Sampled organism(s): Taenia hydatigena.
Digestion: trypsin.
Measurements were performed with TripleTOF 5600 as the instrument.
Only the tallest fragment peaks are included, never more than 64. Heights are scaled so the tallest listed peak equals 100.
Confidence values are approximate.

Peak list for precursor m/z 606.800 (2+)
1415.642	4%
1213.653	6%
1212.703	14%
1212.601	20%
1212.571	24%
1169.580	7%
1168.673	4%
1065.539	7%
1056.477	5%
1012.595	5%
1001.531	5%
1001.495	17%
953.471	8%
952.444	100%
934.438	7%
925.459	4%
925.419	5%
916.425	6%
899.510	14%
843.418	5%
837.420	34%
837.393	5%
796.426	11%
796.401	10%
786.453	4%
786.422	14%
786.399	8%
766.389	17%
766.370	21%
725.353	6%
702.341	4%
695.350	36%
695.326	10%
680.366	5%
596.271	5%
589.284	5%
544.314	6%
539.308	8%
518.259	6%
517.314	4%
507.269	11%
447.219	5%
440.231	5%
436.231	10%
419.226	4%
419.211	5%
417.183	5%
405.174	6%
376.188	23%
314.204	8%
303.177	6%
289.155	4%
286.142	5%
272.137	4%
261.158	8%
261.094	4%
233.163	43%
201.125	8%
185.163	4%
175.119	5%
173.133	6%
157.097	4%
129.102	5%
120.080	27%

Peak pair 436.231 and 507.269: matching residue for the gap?
The separation is 71.038, consistent with alanine (A) at residue mass 71.037.

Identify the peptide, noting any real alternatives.
FIDAASTAFNR - almost certain

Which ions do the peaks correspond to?
y1 (175.119) | y3 (436.231) | y4 (507.269) | y6 (695.350) | y7 (766.389) | y8 (837.420) | y8^2 (419.211) | y9 (952.444) | y10 (1065.539) | b2 (261.158) | b3 (376.188) | b4 (447.219) | b5 (518.259) | y2-NH3 (272.137) | y9-H2O (934.438) | a2 (233.163) | a4 (419.226) | precursor (1212.601) | immonium F (120.080)

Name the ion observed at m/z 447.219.
m/z 447.219 is identified as b4, representing the first 4 residues (FIDA), charge 1+.

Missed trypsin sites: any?
No, none.

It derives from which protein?
BAR domain-containing protein (TASK_LOCUS1592, A0A0R3VVZ9, Taenia asiatica), residues 7 to 17.

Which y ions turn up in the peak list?
y1, y3, y4, y6, y7, y8, y9 and y10.